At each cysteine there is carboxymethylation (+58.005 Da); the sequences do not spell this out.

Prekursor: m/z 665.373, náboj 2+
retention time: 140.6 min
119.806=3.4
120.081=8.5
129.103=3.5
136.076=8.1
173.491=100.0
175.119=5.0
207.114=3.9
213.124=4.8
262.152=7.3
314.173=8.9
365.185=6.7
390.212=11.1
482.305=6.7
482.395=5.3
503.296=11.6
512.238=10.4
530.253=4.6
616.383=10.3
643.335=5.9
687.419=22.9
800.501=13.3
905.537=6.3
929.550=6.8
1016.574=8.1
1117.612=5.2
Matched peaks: 175.119 y1, 262.152 y2, 390.212 y3, 503.296 y4, 616.383 y5, 687.419 y6, 800.501 y7, 929.550 y8, 1016.574 y9, 1117.612 y10, 213.124 b2, 314.173 b3, 530.253 b5, 643.335 b6, 512.238 b5-H2O
Candidate peptides:
#1 [Formyl]-ALTSEIALLQSR (90%)
Chemical formula: C57H100N16O20
Theoretical neutral mass: 1328.7300 Da
Explained intensity: 47%
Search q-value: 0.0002
Source protein: Dolichyl-diphosphooligosaccharide--protein glycosyltransferase subunit 1 (RPN1, P04843)
Residues: 525-536
Measured neutral mass: 1328.731 Da
Order not shown by the fragments: A1-L2

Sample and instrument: The sample material stems from Homo sapiens. The protease used was trypsin. The mass spectrometer was Orbitrap Fusion.